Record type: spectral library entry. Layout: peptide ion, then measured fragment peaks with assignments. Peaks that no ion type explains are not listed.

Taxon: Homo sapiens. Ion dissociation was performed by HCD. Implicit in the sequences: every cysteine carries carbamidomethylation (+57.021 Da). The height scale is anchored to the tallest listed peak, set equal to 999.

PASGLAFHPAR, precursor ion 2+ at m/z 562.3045
[110.072,36] "H immonium"
[141.102,317] "a2"
[169.097,324] "b2"
[175.119,142] "y1"
[256.127,88] "b3"
[313.151,112] "b4"
[343.209,560] "y3"
[478.259,103] "y9^2+"
[480.268,285] "y4"
[513.773,106] "y10^2+"
[553.297,116] "precursor-H2O^2+"
[627.337,430] "y5"
[698.375,839] "y6"
[811.452,114] "y7"
[868.477,458] "y8"
[955.509,999] "y9"
[1026.546,446] "y10"
Est. probability: 99%

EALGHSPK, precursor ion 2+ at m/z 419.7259
[110.073,306] "H immonium"
[129.103,484] "y1-H2O"
[130.087,232] "y1-NH3"
[147.114,405] "y1"
[157.098,72] "internal SP-CO"
[167.094,143] "internal GH-CO"
[173.093,381] "a2"
[183.078,330] "b2-H2O"
[185.093,89] "internal SP"
[195.089,222] "internal GH"
[201.089,231] "b2"
[225.100,290] "internal HS"
[226.157,350] "y2-H2O"
[234.634,154] "y4^2+"
[244.167,700] "y2"
[263.145,197] "y5^2+"
[264.111,274] "internal GHS-H2O"
[282.122,578] "internal GHS"
[296.162,177] "b3-H2O"
[308.174,83] "internal LGH"
[310.682,82] "y6-H2O^2+"
[313.189,97] "y3-H2O"
[319.687,210] "y6^2+"
[322.154,58] "internal HSP"
[331.200,895] "y3"
[355.205,66] "y7^2+"
[395.207,285] "internal LGHS"
[410.722,334] "precursor-H2O^2+"
[450.250,260] "y4-H2O"
[468.261,157] "y4"
[490.244,458] "b5-H2O"
[507.272,277] "y5-H2O"
[525.282,999] "y5"
[577.278,381] "b6-H2O"
[620.356,175] "y6-H2O"
[638.368,418] "y6"
[674.331,133] "b7-H2O"
[692.340,51] "b7"
[709.408,54] "y7"
Est. probability: 99%

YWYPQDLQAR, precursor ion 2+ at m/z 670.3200
[136.076,290] "Y immonium"
[159.091,53] "W immonium"
[175.119,41] "y1"
[226.119,28] "internal PQ"
[233.127,17] "internal YP-CO"
[246.156,18] "y2"
[261.122,20] "internal YP"
[322.154,378] "a2"
[341.145,24] "internal PQD"
[350.149,528] "b2"
[357.183,10] "y3-NH3"
[374.214,15] "y3"
[405.707,29] "y7-NH3^2+"
[414.221,238] "y7^2+"
[487.298,127] "y4"
[495.753,88] "y8^2+"
[513.213,22] "b3"
[602.325,78] "y5"
[713.360,24] "y6-NH3"
[730.383,83] "y6"
[810.409,26] "y7-NH3"
[827.435,999] "y7"
[973.464,19] "y8-NH3"
[990.498,404] "y8"
[1176.568,12] "y9"
Est. probability: 90%

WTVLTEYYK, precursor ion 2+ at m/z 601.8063
[129.102,463] "y1-H2O"
[130.086,176] "y1-NH3"
[136.075,305] "Y immonium"
[147.112,336] "y1"
[159.091,999] "W immonium"
[260.138,171] "a2"
[270.123,248] "b2-H2O"
[288.133,126] "b2"
[310.175,215] "y2"
[314.206,104] "internal TVL"
[369.191,121] "b3-H2O"
[394.160,139] "internal TEY"
[473.239,233] "y3"
[703.324,247] "y5"
[816.407,262] "y6"
[915.474,274] "y7"
[1016.521,202] "y8"
Est. probability: 99%

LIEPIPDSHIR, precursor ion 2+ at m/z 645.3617
[102.055,22] "E immonium"
[110.071,23] "H immonium"
[175.118,191] "y1"
[183.148,354] "internal PI-CO"
[185.092,83] "internal PD-CO"
[199.180,999] "a2"
[209.091,82] "internal EP-H2O"
[211.143,139] "internal PI"
[213.086,25] "internal PD"
[227.103,25] "internal EP"
[227.174,530] "b2"
[243.133,39] "internal IE"
[288.202,45] "y2"
[356.215,75] "b3"
[362.689,304] "y6^2+"
[419.231,30] "y7^2+"
[512.292,367] "y4"
[523.272,133] "y9-H2O^2+"
[627.316,28] "y5"
[707.346,36] "y6-NH3"
[724.371,874] "y6"
[837.459,29] "y7"
[917.478,31] "y8-NH3"
[934.508,717] "y8"
[1045.530,41] "y9-H2O"
[1063.549,194] "y9"
Est. probability: 99%